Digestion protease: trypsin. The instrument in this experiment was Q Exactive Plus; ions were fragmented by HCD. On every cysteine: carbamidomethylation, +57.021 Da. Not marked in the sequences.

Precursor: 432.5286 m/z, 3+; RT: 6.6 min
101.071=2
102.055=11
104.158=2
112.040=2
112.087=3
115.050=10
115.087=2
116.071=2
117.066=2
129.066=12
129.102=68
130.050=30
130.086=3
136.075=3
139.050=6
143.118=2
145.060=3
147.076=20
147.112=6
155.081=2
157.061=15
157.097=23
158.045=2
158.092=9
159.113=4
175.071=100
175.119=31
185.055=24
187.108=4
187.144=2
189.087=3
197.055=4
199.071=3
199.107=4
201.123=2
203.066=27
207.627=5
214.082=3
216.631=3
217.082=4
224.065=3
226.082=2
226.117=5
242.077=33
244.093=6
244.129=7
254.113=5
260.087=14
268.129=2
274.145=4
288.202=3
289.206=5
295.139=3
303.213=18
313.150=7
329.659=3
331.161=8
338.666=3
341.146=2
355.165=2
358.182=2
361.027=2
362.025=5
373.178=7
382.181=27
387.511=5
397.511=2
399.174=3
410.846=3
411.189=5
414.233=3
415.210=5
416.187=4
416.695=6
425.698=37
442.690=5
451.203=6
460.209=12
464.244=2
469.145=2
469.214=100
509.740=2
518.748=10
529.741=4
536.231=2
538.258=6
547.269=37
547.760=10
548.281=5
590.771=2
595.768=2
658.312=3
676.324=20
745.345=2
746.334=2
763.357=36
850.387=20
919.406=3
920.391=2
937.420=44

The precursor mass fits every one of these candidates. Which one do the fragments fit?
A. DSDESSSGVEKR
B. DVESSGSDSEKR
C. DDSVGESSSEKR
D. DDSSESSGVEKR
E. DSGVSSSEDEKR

E.

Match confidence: 0.99
Annotated peaks: a2 at 175.071, y8^2+ at 469.214, internal-GV-CO at 129.102, y8 at 937.420, y7^2+ at 425.698, y6 at 763.357, b3-H2O at 242.077, y1 at 175.119, b2 at 203.066, y6^2+ at 382.181, b2-H2O at 185.055, internal-GV at 157.097, y7 at 850.387, y5 at 676.324, y2 at 303.213, b3 at 260.087, y8-H2O^2+ at 460.209, imm(E) at 102.055, y9^2+ at 518.748, y1-NH3 at 158.092, internal-SGVS at 331.161, internal-SGV at 244.129, y6-H2O^2+ at 373.178, y7-H2O^2+ at 416.695, y10-H2O^2+ at 538.258, y3-H2O^2+ at 207.627, internal-SGV-H2O at 226.117, internal-VS at 187.108, internal-SE at 217.082, internal-VS-CO at 159.113, y4^2+ at 274.145, y5-H2O^2+ at 329.659, internal-SG at 145.060, y5-H2O at 658.312, imm(R-NH3) at 112.087, internal-SE-CO at 189.087, internal-SE-H2O at 199.071, y5^2+ at 338.666, y8-H2O at 919.406, y3^2+ at 216.631, y6-H2O at 745.345, y8-NH3 at 920.391, b4-H2O at 341.146, y6-NH3 at 746.334, y11^2+ at 590.771, y9-H2O^2+ at 509.740, internal-SG-CO at 117.066